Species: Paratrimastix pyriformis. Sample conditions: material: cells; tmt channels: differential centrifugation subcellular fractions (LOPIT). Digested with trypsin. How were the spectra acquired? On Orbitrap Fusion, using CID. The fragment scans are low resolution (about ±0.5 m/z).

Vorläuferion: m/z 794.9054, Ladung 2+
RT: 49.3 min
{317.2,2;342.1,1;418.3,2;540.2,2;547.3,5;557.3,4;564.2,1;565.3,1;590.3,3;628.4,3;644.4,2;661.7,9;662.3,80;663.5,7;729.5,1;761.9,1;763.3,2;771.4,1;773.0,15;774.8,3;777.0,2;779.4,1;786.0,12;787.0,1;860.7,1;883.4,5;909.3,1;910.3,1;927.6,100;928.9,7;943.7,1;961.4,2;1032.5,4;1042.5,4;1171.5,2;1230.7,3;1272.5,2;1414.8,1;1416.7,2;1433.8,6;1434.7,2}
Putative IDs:
* [+229.1629]-STEDPTTAPTPSR (99%)
Mods: a TMT 6/10/11-plex tag on the N-terminus
Formula: C63[13C]4H110N17[15N]O26
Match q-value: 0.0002
Species: Paratrimastix pyriformis
Precursor neutral mass: 1587.796 Da
Order taken from the database: P5-T7, P9-T10, P11-R13
Fragment matches:
  317.2 b(1)
  418.3 b(2)
  547.3 b(3)
  557.3 y(5)
  628.4 y(6)
  644.4 b(4)-H2O
  662.3 b(4)
  663.5 b(4) isotope
  786.0 precursor-H2O++
  927.6 y(9)
  961.4 b(7)
  1032.5 b(8)
  1042.5 y(10)
  1230.7 b(10)